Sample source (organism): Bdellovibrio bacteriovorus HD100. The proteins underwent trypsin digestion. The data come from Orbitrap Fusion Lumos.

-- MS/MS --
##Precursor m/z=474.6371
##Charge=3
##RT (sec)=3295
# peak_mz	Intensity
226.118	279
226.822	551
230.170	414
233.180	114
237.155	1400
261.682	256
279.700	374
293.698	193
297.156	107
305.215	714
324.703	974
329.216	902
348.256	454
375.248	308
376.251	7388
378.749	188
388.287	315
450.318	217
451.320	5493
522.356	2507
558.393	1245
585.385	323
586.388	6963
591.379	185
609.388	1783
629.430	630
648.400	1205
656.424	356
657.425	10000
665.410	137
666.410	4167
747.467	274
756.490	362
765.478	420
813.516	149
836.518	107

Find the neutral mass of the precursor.
1420.889 Da, obtained as 3 × (m/z − 1.00728).

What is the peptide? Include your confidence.
1) [TMTpro]-APIAVGSAK[TMTpro] (99%)

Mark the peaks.
261.682: y2++
305.215: intact tag
324.703: y4-H2O++
348.256: a1
376.251: b1
451.320: y1
522.356: y2
558.393: a3
586.388: b3
591.379: y3-H2O
609.388: y3
629.430: a4
648.400: y4-H2O
657.425: b4
666.410: y4
747.467: y5-H2O
756.490: b5
765.478: y5
813.516: b6
836.518: y6